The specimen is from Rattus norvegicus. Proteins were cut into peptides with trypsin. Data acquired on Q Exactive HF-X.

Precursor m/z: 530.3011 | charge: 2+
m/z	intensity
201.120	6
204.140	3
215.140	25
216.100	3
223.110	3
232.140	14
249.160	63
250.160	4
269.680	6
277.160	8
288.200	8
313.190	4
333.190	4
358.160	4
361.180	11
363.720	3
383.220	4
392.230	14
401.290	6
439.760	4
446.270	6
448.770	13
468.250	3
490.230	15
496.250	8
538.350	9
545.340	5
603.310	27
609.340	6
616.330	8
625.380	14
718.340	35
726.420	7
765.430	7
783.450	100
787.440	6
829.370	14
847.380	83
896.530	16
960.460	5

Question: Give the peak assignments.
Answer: y7 = 783.450; a2 = 249.160; y8 = 896.530; y5 = 625.380; y7^2+ = 392.230; y8^2+ = 448.770; y4 = 538.350; b2 = 277.160; y2 = 288.200; y6 = 726.420; y7-18 = 765.430; y4^2+ = 269.680; y3 = 401.290; y7-18^2+ = 383.220; y5^2+ = 313.190; y8-18^2+ = 439.760; y6^2+ = 363.720

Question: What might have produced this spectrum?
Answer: YLGTSHLLR (prob. 99%)

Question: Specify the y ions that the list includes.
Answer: y2, y3, y4, y5, y6, y7 and y8.

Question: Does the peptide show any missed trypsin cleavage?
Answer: Missed sites: 0.